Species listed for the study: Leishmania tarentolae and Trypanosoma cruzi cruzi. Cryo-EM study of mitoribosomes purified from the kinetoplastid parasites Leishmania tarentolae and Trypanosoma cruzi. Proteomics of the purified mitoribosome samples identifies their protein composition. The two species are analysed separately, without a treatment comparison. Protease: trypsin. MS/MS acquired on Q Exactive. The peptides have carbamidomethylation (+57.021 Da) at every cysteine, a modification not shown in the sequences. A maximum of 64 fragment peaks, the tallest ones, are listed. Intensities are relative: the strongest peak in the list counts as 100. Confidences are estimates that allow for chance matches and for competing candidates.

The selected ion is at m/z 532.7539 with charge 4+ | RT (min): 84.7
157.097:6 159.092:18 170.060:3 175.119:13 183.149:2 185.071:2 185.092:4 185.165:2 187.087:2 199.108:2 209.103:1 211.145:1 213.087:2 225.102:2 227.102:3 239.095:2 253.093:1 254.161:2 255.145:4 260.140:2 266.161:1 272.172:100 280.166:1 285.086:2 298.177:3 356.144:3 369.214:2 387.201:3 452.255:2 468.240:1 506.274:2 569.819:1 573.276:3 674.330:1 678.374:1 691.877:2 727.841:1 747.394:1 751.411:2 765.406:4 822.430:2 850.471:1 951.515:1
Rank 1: SPLAHKMPEEYGNTWDPR, probability 0.99
Calculated monoisotopic mass: 2126.9844 Da
Explained intensity: 87%
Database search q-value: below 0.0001
Protein match: Uncharacterized protein (LtaPh_3224700, A0A640KQ02)
Taxon: Leishmania tarentolae
Neutral mass: 2126.986 Da
Residues whose order the peaks leave open: S1-P2, K6-M7, P8-N13
Fragment annotation: 272.17: y2 | 159.09: W immonium | 175.12: y1 | 157.10: a2 | 185.09: b2 | 255.15: y2-17 | 765.41: b7 | 387.20: y3 | 356.14: int PEE | 227.10: int PE | 573.28: y4 | 298.18: b3 | 254.16: y2-18 | 213.09: int DP | 183.15: int PL-28 | 369.21: b4 | 506.27: b5 | 199.11: int PE-28 | 727.84: b13^2+ | 747.39: b7-18 | 211.15: int PL | 468.24: int AHKM | 209.10: int AH | 678.37: int PLAHKM | 266.16: int HK | 280.17: b3-18 | 674.33: y5